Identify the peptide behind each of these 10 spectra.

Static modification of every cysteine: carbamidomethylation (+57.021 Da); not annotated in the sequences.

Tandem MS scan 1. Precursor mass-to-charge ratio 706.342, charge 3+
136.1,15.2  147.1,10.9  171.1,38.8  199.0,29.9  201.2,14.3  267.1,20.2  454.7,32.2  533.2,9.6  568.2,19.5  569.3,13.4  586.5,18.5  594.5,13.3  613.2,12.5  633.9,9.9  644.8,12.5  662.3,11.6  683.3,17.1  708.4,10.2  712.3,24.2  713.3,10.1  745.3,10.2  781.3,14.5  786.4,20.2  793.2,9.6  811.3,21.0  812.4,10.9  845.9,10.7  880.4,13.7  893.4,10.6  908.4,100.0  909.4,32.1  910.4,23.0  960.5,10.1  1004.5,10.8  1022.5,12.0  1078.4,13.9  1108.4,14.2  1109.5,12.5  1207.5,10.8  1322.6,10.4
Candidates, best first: {"VVVEGSSHDVSLPQDNSGYK": "secure, 99%"}
Assignments: y1 +K 147.1, y5 568.2, y6 +D 683.3, y7 +Q 811.3, y8 +P 908.4, y8^2 454.7, y10 +SL 1108.4, y11 +V 1207.5, y12 +D 1322.6, y12^2 662.3, y16^2 845.9, b2 +VV 199.0, y7-H2O 793.2, y9-NH3 1004.5, b13-H2O^2 644.8, a2 171.1, imm Y 136.1, y7 13C 812.4, y8 13C 909.4, y10 13C 1109.5

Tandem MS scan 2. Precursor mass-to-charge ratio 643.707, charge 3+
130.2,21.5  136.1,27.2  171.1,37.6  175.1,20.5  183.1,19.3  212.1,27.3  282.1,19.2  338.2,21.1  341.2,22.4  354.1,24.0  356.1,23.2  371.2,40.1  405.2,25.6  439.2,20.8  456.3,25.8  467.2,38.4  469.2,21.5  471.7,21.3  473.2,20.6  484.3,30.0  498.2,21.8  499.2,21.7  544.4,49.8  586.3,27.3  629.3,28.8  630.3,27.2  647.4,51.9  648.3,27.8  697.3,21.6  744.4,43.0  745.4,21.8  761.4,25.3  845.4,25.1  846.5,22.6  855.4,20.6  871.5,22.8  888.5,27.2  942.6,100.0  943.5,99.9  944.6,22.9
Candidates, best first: {"QLEIYLQVPTTVGQLVK": "secure, 99%"}
Assignments: y5 544.4, y7 +TV 744.4, y8 +T 845.4, y9 +P 942.6, y9^2 471.7, b3 +QLE 371.2, b4 +I 484.3, b5 +Y 647.4, b7 +LQ 888.5, y3-H2O 341.2, y4-H2O 469.2, b3-NH3 354.1, b4-NH3 467.2, b5-H2O 629.3, b7-NH3 871.5, imm Y 136.1, b5 13C 648.3, y7 13C 745.4

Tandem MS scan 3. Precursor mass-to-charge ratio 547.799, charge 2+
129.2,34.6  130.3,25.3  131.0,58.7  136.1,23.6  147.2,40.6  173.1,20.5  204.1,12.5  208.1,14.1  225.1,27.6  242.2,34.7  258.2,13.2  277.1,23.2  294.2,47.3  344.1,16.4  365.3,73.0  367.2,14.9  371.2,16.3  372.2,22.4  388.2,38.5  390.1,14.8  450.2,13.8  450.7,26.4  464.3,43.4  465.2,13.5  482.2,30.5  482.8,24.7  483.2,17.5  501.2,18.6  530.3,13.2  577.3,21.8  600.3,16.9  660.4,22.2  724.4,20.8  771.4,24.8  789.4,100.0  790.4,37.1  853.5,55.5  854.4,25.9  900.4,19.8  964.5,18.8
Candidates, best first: {"LQEM[+15.9949]IVAFK": "secure, 99%"}
Assignments: y1 +K 147.2, y2 +F 294.2, y3 +A 365.3, y4 +V 464.3, y5 +I 577.3, y6 +M[+15.9949] 724.4, y7 +E 853.5, b2 +LQ 242.2, b3 +E 371.2, y1-H2O 129.2, y2-NH3 277.1, y8-NH3 964.5, b2-NH3 225.1, b4-NH3 501.2, y4 13C 465.2, y7 13C 854.4

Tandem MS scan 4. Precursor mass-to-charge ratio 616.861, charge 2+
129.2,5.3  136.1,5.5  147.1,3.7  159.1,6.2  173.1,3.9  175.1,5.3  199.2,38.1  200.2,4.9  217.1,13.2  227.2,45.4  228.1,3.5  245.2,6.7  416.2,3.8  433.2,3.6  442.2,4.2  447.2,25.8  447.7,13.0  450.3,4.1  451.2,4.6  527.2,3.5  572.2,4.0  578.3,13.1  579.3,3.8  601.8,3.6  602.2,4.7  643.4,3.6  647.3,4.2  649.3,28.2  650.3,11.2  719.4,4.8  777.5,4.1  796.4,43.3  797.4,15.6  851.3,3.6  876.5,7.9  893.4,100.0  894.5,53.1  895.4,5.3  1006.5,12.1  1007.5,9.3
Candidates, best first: {"LLLPFAQQFR": "secure, 99%"}
Assignments: y1 +R 175.1, y3 +QF 450.3, y4 +Q 578.3, y5 +A 649.3, y6 +F 796.4, y7 +P 893.4, y7^2 447.2, y8 +L 1006.5, b2 +LL 227.2, y3-NH3 433.2, y7-NH3 876.5, a2 199.2, y4 13C 579.3, y5 13C 650.3, y6 13C 797.4, y7 13C 894.5, y8 13C 1007.5

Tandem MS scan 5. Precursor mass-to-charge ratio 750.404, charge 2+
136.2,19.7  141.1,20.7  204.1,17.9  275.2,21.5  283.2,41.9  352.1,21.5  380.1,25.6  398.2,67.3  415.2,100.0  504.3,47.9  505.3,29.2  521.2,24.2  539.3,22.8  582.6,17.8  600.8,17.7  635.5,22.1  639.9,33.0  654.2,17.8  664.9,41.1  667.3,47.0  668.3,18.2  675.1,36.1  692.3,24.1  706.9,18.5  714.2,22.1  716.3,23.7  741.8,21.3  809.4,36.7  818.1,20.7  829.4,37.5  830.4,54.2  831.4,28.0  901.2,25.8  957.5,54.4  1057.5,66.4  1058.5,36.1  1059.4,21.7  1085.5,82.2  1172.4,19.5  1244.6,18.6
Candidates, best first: {"RVMESLIQQPNGK": "secure, 99%"}
Assignments: y2 +GK 204.1, y4 +PN 415.2, y11 1244.6, b6 716.3, b7 +I 829.4, b8 +Q 957.5, b9 +Q 1085.5, y4-NH3 398.2, y6-NH3 654.2

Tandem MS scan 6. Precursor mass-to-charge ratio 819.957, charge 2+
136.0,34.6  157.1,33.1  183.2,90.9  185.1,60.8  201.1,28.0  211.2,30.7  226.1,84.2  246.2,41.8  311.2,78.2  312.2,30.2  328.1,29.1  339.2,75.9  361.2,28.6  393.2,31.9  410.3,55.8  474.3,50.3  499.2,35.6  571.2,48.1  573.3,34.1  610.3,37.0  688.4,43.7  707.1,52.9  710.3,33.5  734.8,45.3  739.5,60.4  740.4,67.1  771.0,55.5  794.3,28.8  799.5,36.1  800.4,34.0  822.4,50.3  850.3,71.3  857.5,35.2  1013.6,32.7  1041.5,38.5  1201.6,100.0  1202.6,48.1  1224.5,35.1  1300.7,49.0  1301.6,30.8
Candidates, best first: {"AGPIVTDQGNLVIDVK": "secure, 99%"}
Assignments: y2 +VK 246.2, y3 +D 361.2, y4 +I 474.3, y5 +V 573.3, y8 +GNL 857.5, y11 +TDQ 1201.6, y12 +V 1300.7, b3 +AGP 226.1, b4 +I 339.2, a4 311.2, a5 410.3, y11 13C 1202.6, y12 13C 1301.6

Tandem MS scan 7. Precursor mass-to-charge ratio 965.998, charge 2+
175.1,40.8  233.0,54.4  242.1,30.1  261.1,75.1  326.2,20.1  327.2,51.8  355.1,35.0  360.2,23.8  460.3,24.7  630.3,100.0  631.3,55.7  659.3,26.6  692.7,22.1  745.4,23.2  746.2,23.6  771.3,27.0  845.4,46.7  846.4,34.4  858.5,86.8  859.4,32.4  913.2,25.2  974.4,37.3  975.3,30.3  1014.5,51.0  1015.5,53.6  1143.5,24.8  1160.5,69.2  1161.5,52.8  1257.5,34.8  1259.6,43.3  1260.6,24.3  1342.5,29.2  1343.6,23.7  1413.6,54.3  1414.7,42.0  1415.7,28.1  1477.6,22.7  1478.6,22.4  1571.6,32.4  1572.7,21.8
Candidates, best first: {"FIVANENEGVLDGLAVDR": "secure, 99%"}
Assignments: y1 +R 175.1, y4 +AVD 460.3, y6 +GL 630.3, y7 +D 745.4, y8 +L 858.5, y10 +GV 1014.5, y11 +E 1143.5, y12 +N 1257.5, y15 +ANE 1571.6, b2 +FI 261.1, b3 +V 360.2, b9 974.4, b7-NH3 771.3, a2 233.0, y8 13C 859.4, y15 13C 1572.7

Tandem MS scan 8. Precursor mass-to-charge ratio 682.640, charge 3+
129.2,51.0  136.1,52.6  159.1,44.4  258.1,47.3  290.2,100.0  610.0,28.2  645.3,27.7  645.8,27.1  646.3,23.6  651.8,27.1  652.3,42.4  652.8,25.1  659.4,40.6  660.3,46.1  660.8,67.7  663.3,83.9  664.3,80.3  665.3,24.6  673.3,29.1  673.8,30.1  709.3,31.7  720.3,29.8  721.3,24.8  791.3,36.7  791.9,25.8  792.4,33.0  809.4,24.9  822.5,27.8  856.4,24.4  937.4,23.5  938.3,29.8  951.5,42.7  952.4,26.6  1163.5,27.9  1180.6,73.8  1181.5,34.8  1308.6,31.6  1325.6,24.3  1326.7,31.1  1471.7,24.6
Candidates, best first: {"MWEQYQNDYENRLEK": "probable, 90%"}
Assignments: y5 659.4, y7 +YE 951.5, y9 +ND 1180.6, y10 +Q 1308.6, y11 +Y 1471.7, y1-H2O 129.2, y9-NH3 1163.5, y10-H2O^2 645.8, b5-H2O 720.3, a2 290.2, imm Y 136.1, imm W 159.1, y7 13C 952.4, y9 13C 1181.5

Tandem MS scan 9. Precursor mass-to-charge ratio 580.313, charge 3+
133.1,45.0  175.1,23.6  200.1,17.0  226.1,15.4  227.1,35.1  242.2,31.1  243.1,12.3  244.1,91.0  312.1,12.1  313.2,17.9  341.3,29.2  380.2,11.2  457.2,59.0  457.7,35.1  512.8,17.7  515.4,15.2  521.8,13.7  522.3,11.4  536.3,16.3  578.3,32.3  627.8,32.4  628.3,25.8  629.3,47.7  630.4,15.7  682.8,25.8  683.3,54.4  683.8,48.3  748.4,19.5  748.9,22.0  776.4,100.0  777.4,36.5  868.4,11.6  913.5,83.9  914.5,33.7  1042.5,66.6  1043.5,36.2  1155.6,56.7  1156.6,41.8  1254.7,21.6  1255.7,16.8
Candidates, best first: {"DQLQVLEHFNQVLR": "secure, 99%"}
Assignments: y1 +R 175.1, y4 +QVL 515.4, y5 +N 629.3, y6 +F 776.4, y7 +H 913.5, y7^2 457.2, y8 +E 1042.5, y8^2 521.8, y9 +L 1155.6, y9^2 578.3, y10 +V 1254.7, y10^2 627.8, y12^2 +LQ 748.9, b2 +DQ 244.1, y8-H2O^2 512.8, y11-H2O^2 682.8, b2-H2O 226.1, b2-NH3 227.1, y13-H2O^3 or y13-NH3^3 536.3, y5 13C 630.4, y6 13C 777.4, y7 13C 914.5, y8 13C 1043.5, y9 13C 1156.6, y10 13C 1255.7

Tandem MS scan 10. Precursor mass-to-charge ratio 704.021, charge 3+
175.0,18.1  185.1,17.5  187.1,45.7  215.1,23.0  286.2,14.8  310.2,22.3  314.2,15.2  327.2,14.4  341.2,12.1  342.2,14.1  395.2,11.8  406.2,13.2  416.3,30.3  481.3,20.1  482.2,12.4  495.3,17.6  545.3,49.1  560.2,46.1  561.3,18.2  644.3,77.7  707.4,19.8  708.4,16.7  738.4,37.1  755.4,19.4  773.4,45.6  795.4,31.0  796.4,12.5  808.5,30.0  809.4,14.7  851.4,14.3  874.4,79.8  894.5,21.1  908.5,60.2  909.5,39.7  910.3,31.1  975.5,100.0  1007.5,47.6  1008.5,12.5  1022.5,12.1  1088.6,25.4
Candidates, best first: {"TIAYSFEEFLTTFGQTVR": "probable, 90%"}
Assignments: y1 +R 175.0, y5 560.2, y6 +F 707.4, y7 +T 808.5, y8 +T 909.5, y9 +L 1022.5, b2 +TI 215.1, b3 +A 286.2, b6^2 +YSF 342.2, b9 +EEF 1088.6, b14-H2O^2 795.4, a2 187.1, y5 13C 561.3, y7 13C 809.4

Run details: Source organism: Trichodesmium erythraeum IMS101. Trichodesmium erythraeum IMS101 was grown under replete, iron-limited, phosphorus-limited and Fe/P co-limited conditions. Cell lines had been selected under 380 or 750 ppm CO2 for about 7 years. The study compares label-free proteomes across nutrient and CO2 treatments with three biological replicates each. The sample: strain: IMS101. Peptides were produced with trypsin as the protease. Instrument of acquisition: Orbitrap Fusion. Fragment tolerance: 0.5 m/z.